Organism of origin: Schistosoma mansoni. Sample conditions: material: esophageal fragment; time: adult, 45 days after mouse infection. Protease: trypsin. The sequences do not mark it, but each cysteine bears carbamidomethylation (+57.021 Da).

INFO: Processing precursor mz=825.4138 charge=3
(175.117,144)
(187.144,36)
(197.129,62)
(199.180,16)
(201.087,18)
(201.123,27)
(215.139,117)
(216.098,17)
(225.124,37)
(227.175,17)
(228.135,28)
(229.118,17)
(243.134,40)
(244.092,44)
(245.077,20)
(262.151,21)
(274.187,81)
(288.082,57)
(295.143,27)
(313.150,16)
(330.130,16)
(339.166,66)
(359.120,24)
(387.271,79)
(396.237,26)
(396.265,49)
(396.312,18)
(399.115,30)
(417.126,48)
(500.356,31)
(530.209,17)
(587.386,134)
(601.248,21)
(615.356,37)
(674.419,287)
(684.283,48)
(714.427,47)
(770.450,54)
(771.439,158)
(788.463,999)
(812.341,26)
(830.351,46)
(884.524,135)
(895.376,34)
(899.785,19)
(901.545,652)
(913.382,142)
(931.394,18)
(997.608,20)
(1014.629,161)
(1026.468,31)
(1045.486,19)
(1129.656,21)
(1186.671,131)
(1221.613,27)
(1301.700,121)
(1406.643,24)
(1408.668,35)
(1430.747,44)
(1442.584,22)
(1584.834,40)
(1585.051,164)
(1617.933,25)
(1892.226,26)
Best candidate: ELNEDTQTLEDGDLLNSSLIVR
Reliability: 99%
Chemical formula: C103H172N28O42 | Mass error: +0.5 ppm | Explained intensity: 83% | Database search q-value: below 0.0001 | Species: Schistosoma mansoni | Measured neutral mass: 2473.220 Da
What each peak is:
(175.117,144) <y1>
(187.144,36) <?>
(197.129,62) <?>
(199.180,16) <int. LL-CO>
(201.087,18) <?>
(201.123,27) <int. SL>
(215.139,117) <a2>
(216.098,17) <int. NE-CO>
(225.124,37) <b2-H2O>
(227.175,17) <int. LL>
(228.135,28) <int. LN>
(229.118,17) <int. DL>
(243.134,40) <b2>
(244.092,44) <int. NE>
(245.077,20) <int. ED>
(262.151,21) <?>
(274.187,81) <y2>
(288.082,57) <int. DGD>
(295.143,27) <?>
(313.150,16) <?>
(330.130,16) <?>
(339.166,66) <b3-H2O>
(359.120,24) <int. NED>
(387.271,79) <y3>
(396.237,26) <?>
(396.265,49) <?>
(396.312,18) <?>
(399.115,30) <?>
(417.126,48) <int. EDGD>
(500.356,31) <y4>
(530.209,17) <?>
(587.386,134) <y5>
(601.248,21) <b5>
(615.356,37) <?>
(674.419,287) <y6>
(684.283,48) <b6-H2O>
(714.427,47) <?>
(770.450,54) <y7-H2O>
(771.439,158) <y7-NH3>
(788.463,999) <y7>
(812.341,26) <b7-H2O>
(830.351,46) <b7>
(884.524,135) <y8-NH3>
(895.376,34) <?>
(899.785,19) <?>
(901.545,652) <y8>
(913.382,142) <b8-H2O>
(931.394,18) <b8>
(997.608,20) <y9-NH3>
(1014.629,161) <y9>
(1026.468,31) <b9-H2O>
(1045.486,19) <?>
(1129.656,21) <y10>
(1186.671,131) <y11>
(1221.613,27) <?>
(1301.700,121) <y12>
(1406.643,24) <?>
(1408.668,35) <?>
(1430.747,44) <y13>
(1442.584,22) <b13-H2O>
(1584.834,40) <?>
(1585.051,164) <?>
(1617.933,25) <?>
(1892.226,26) <?>